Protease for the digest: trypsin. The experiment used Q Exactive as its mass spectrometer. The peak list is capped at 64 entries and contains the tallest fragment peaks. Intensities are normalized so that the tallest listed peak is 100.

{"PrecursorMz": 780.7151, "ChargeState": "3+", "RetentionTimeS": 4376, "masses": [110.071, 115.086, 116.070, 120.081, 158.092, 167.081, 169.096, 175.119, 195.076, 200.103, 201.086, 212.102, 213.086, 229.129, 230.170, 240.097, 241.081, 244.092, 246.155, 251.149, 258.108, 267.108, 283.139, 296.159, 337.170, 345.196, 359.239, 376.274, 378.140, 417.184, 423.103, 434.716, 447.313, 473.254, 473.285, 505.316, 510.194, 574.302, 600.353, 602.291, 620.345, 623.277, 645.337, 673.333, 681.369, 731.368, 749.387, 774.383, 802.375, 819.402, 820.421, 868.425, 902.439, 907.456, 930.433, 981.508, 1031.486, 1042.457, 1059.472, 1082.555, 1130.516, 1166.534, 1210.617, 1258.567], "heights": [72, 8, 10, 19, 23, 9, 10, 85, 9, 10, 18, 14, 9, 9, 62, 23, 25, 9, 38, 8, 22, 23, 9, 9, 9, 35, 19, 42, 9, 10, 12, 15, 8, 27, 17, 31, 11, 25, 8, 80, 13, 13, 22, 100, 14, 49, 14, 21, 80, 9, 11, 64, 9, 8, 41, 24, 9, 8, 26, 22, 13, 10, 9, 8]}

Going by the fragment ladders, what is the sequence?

Precursor m/z 780.7151 at 3+ works out to 2339.123 Da neutral mass.

The y series goes from the C-terminus, and its starting value is water plus a proton (19.018):
y1 175.119: +156.101 = R
y2 246.155: +71.036 = A
y3 359.239: +113.084 = L/I
y4 473.285: +114.046 = N
y6 731.368: +258.083 = perhaps E + E
y7 868.425: +137.057 = H
y8 981.508: +113.083 = L/I
y9 1082.555: +101.047 = T
y10 1210.617: +128.062 = Q
Remaining mass between the last y ion and MH+: 1129.51 = a gap, not read here

Reading from the N-terminal end, the b series starts at a proton (1.007):
b1 345.196: +344.189 = D with the terminal +229.16
b2 473.254: +128.058 = Q
b3 602.291: +129.037 = E
b4 673.333: +71.042 = A
b5 802.375: +129.042 = E
b6 930.433: +128.058 = Q
b7 1059.472: +129.039 = E
b8 1130.516: +71.044 = A
b9 1258.567: +128.051 = Q

Sequence with mass gaps: (tmt)-DQEAEQEAQTLH[258.083]NLAR. L is written for L/I.

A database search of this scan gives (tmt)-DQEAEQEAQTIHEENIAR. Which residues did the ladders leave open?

The gap of 258.083 is EE, calculated 258.085.
Total: 2339.119 Da calculated, 2339.123 Da from the precursor.

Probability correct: 0.99
Identified fragments:
- imm(H), 110.071
- y1-NH3, 158.092
- y1, 175.119
- int(AQ), 200.103
- int(EA), 201.086
- y2-NH3, 229.129
- intact tag, 230.170
- int(QE-H2O), 240.097
- int(EN), 244.092
- y2, 246.155
- int(IH), 251.149
- int(QE), 258.108
- int(HE), 267.108
- b1, 345.196
- y3, 359.239
- y7²⁺, 434.716
- b2, 473.254
- y4, 473.285
- int(HEEN), 510.194
- a3, 574.302
- b3, 602.291
- a4, 645.337
- b4, 673.333
- y6, 731.368
- a5, 774.383
- b5, 802.375
- y7, 868.425
- a6, 902.439
- b6, 930.433
- y8, 981.508
- a7, 1031.486
- b7-NH3, 1042.457
- b7, 1059.472
- y9, 1082.555
- b8, 1130.516
- y10, 1210.617
- b9, 1258.567